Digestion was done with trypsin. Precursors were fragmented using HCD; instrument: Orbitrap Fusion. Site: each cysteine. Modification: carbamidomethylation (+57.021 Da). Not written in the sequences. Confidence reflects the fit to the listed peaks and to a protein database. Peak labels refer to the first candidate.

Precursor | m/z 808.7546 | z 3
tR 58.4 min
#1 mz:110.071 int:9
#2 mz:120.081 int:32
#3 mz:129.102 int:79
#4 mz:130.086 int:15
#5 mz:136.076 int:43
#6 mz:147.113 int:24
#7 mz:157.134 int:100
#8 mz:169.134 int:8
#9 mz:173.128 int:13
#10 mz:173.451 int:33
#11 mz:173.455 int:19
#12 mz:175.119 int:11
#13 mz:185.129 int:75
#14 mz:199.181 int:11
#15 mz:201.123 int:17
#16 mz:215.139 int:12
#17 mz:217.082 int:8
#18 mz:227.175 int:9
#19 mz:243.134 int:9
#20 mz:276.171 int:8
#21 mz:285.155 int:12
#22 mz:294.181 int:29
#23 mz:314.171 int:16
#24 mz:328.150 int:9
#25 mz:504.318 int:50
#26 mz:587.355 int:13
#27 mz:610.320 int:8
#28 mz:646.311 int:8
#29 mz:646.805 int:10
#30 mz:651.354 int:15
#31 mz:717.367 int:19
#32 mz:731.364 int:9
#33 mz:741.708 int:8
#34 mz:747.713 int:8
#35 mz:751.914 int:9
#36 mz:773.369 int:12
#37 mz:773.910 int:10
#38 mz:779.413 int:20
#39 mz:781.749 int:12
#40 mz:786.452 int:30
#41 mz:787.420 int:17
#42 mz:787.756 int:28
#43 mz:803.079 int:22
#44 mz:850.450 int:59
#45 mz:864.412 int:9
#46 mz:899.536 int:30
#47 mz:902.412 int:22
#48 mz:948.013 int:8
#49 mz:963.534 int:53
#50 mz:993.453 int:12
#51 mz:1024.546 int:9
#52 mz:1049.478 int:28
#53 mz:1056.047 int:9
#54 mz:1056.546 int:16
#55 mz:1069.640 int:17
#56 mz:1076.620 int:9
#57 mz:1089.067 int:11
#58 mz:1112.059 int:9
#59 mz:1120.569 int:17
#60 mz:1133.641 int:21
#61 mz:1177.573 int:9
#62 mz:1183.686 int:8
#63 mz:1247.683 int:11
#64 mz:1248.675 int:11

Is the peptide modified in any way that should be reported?
Yes, record oxidation on M17.

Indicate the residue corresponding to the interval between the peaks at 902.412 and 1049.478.
Gap 147.066: phenylalanine (F), residue mass 147.068.

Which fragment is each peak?
157.134 [a2+]; 129.102 [y1-H2O+]; 185.129 [b2+]; 850.450 [y7+]; 963.534 [y8+]; 504.318 [y4+]; 120.081 [Imm-F]; 786.452 [y7-CH4SO+]; 899.536 [y8-CH4SO+]; 294.181 [y2+]; 787.756 [p-CH4SO+++ isotope]; 1049.478 [b9+]; 147.113 [y1+]; 803.079 [p-NH3+++]; 902.412 [b8+]; 1133.641 [y10+]; 779.413 [y6+]; 787.420 [p-CH4SO+++]; 1069.640 [y10-CH4SO+]; 1120.569 [y19++]; 1056.546 [y18++ isotope]; 314.171 [b3+]; 651.354 [y5+]; 130.086 [y1-NH3+]; 587.355 [y5-CH4SO+]; 773.369 [b7+]; 215.139 [internal LE-CO]; 285.155 [internal NGL]; 199.181 [internal LL-CO]; 1247.683 [y11+]; 1112.059 [y19-NH3++]; 1056.047 [y18++]; 243.134 [internal LE]; 1177.573 [b10+]; 1076.620 [y9+]; 227.175 [internal LL]; 731.364 [b13++]; 1183.686 [y11-CH4SO+]; 948.013 [y16++]; 217.082 [internal ES]; 276.171 [y2-H2O+]; 646.311 [b11++]

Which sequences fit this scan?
{"ALESEKDEFKNGLLAQM(ox)PLFK": "99%"}